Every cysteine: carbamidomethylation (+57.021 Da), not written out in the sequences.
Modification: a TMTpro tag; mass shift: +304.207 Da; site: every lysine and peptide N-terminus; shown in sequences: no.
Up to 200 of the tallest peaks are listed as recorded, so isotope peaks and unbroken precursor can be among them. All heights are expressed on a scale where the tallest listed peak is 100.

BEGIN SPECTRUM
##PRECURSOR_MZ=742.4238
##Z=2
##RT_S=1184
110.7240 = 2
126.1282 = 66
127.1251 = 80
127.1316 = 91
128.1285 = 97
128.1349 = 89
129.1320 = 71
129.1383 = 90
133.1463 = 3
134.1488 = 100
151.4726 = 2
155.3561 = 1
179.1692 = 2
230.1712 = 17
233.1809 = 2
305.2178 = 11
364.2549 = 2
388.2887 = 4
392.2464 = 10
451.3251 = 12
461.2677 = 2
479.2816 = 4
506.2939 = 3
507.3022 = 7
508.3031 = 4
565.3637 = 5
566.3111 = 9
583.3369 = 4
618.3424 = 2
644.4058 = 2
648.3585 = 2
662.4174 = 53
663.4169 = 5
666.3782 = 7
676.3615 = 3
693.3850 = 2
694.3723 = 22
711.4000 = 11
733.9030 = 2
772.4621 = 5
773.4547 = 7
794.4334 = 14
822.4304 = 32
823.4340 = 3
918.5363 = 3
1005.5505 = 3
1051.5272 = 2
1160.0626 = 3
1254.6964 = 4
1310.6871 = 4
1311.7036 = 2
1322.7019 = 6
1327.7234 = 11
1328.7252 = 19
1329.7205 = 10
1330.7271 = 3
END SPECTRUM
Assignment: SSSQQPNK, 0.99
Chemical formula: C50[13C]14H108N14[15N]4O21; Precursor mass error: +2.9 ppm; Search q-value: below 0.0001; Protein's organism: Mus musculus; Order taken from the database: none
Interpreted peaks: 134.1488 = tag reporter | 128.1285 = tag reporter | 127.1316 = tag reporter | 129.1383 = tag reporter | 128.1349 = tag reporter | 127.1251 = tag reporter | 129.1320 = tag reporter | 126.1282 = tag reporter | 662.4174 = y3 | 822.4304 = b5 | 694.3723 = b4 | 794.4334 = a5 | 451.3251 = y1 | 305.2178 = cleaved tag | 392.2464 = b1 | 566.3111 = b3 | 773.4547 = y4-NH3 | 666.3782 = a4 | 772.4621 = y4-H2O | 663.4169 = y3 isotope | 565.3637 = y2 | 479.2816 = b2 | 676.3615 = b4-H2O | 823.4340 = b5 isotope | 918.5363 = y5 | 133.1463 = tag reporter | 364.2549 = a1 | 461.2677 = b2-H2O | 733.9030 = parent-NH3^2 | 644.4058 = y3-H2O

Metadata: This one is from Mus musculus. Recorded for this sample: material: medial prefrontal cortex. The enzyme used for digestion was trypsin. What were the spectra measured on? Orbitrap Fusion Lumos.